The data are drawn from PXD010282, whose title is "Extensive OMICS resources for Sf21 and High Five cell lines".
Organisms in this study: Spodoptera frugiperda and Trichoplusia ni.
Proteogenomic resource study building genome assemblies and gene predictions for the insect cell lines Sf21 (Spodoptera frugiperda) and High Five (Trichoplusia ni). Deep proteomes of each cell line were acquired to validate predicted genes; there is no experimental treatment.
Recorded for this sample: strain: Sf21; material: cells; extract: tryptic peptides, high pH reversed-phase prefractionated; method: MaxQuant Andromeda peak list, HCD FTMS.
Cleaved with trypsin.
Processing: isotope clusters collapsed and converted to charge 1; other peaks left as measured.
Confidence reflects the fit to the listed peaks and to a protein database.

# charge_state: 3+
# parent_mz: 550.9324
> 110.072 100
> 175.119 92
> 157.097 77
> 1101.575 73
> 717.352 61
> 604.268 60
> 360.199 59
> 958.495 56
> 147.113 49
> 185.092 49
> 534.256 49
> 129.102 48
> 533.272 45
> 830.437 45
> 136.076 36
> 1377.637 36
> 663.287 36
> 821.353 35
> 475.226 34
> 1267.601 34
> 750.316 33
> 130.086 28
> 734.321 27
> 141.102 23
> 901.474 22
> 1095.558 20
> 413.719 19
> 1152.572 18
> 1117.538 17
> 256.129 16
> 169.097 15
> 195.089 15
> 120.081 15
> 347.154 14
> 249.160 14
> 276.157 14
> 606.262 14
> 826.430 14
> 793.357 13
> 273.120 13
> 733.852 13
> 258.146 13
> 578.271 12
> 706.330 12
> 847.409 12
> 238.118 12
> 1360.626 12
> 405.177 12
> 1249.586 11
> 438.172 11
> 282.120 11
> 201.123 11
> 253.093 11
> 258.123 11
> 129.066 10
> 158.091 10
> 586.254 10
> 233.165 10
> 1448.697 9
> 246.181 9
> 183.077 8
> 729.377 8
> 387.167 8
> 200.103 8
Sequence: KSGNVAIPS(ph)LEDANR
Confidence in the match: unlikely
Alternatives: KS(ph)GNVAIPSLEDANR, unlikely
Neutral mass: 1649.775 Da
Identified fragments (best match):
y1 175.119
y6 717.352
y5 604.268
y3 360.199
y4 475.226
b3-17 256.129
y4^2 238.118
y12-18 1360.626
y1-17 158.091
y5-18 586.254